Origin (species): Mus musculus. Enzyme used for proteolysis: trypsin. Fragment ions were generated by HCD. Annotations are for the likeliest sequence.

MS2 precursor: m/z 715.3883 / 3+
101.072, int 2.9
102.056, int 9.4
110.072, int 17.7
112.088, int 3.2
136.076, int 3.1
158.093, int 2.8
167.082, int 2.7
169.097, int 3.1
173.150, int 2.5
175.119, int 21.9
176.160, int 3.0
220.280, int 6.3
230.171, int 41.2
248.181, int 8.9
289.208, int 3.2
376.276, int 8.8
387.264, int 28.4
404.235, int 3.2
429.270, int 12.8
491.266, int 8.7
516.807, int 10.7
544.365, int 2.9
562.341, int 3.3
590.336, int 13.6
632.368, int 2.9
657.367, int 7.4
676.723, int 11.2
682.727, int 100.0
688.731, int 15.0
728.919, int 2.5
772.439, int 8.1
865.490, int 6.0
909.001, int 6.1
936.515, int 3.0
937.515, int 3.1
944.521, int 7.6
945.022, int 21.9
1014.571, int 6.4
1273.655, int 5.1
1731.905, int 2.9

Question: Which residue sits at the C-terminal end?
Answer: The residue is arginine (R).

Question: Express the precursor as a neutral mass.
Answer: Neutral mass: 2143.143 Da; formula: (m/z − 1.00728) × 3.

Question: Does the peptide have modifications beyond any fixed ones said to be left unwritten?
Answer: Yes, it carries a TMT 6/10/11-plex tag on the N-terminus, phosphorylation on S6 and a TMT 6/10/11-plex tag on K12.

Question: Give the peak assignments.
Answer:
102.06 → Imm-E
112.09 → Imm-R-NH3
158.09 → y1-NH3
175.12 → y1
230.17 → intact tag
289.21 → a1
387.26 → y5++
404.24 → b2
491.27 → b3
516.81 → y8++
562.34 → a4
590.34 → b4
682.73 → precursor-H3PO4+++
728.92 → y12-H3PO4++
772.44 → b6-H3PO4
865.49 → y15-H3PO4++
1014.57 → b8-H3PO4
1273.66 → b11-H3PO4

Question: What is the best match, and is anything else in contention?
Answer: [TMT6plex]-SSSVLS[Phospho]LEGSDK[TMT6plex]GLAR
Est. probability: 98%
Next best: none

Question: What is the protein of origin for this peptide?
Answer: Pleckstrin homology domain-containing family G member 3 (Plekhg3, Q4VAC9), residues 757 to 772.

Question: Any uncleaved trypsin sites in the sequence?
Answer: 1, namely after K12.

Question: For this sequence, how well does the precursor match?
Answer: The calculated m/z is 715.3837, so the error is +6.5 ppm.